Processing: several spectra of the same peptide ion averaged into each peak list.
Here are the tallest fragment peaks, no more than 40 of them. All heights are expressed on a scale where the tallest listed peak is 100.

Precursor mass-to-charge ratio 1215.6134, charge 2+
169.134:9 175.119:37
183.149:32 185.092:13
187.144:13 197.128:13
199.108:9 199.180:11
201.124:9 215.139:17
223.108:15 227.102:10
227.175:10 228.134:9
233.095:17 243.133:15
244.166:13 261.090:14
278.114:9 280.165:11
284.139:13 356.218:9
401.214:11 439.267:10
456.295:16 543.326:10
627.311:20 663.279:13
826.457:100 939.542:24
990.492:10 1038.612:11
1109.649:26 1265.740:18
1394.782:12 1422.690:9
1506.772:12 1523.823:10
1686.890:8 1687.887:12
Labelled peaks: 175.119 = y1 | 456.295 = y4 | 543.326 = y5 | 826.457 = y7 | 939.542 = y8 | 1038.612 = y9 | 1109.649 = y10 | 1265.740 = y12 | 1394.782 = y13 | 1523.823 = y14 | 1686.890 = y15 | 261.090 = b2 | 439.267 = y4-17 | 233.095 = a2 | 185.092 = int. SP | 228.134 = int. GVA | 284.139 = int. PW | 663.279 = int. PLC[Carbamidomethyl]YE | 1687.887 = y15 iso1
Call: EMLPLC[Carbamidomethyl]YEEGVAVIPWSPLAR 99%
Calculated monoisotopic mass: 2429.2123 Da
Matched intensity: 58%
Cleavages seen: 12 of 20
Order not shown by the fragments: E1-M2, L3-C6, G10-V11, P15-W16, P18-A20

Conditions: The biological material was derived from Escherichia coli. Fragmentation was carried out by HCD.